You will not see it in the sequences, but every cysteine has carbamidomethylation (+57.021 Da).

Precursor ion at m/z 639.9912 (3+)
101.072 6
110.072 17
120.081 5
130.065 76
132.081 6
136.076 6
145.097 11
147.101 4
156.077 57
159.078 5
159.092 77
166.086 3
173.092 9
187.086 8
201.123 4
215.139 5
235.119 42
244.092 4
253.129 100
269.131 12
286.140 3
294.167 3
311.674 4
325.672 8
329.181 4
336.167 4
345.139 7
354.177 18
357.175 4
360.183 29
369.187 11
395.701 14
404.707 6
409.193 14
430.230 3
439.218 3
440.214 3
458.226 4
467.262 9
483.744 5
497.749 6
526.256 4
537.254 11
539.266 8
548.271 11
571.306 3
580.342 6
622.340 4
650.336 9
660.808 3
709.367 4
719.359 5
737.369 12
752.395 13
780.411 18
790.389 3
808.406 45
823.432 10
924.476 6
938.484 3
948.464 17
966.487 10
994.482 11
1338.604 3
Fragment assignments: y1 +H at 156.077, y2 +P at 253.129, y3 +T at 354.177, y4 +I at 467.262, y5 +I at 580.342, y7 +GD at 752.395, y8 +A at 823.432, y9 +T at 924.476, b2 +RH at 294.167, b3 +D at 409.193, b4 +Q at 537.254, b4 2+ at 269.131, b5 +L at 650.336, b5 2+ at 325.672, b6 +S at 737.369, b6 2+ at 369.187, b7 +A at 808.406, b7 2+ at 404.707, b8 +W at 994.482, b8 2+ at 497.749, b9 2+ +T at 548.271, y2-H2O at 235.119, y3-H2O at 336.167, b6-H2O at 719.359, b6-H2O 2+ at 360.183, b7-H2O at 790.389, b7-H2O 2+ at 395.701, b9-H2O 2+ at 539.266, b12-H2O 2+ at 660.808, a5 at 622.340, a7 at 780.411, a8 at 966.487, int. TA-CO at 145.097, int. SA at 159.078, int. TA at 173.092, int. LS at 201.123, int. IT at 215.139, int. DQ at 244.092, int. GDI at 286.140, int. QLS at 329.181, int. TAGD at 345.139, int. DQL at 357.175, Imm-Q at 101.072, Imm-H at 110.072, Imm-W at 159.092
Plausible peptides:
  RHDQLSAWTAGDIITPH, probability 99%
Modified residues: none; Neutral mass: 1916.952 Da

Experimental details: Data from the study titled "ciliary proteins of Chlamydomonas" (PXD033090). This one is from Chlamydomonas reinhardtii. Digestion protease: trypsin. Fragment spectra were generated by HCD and measured on Q Exactive HF.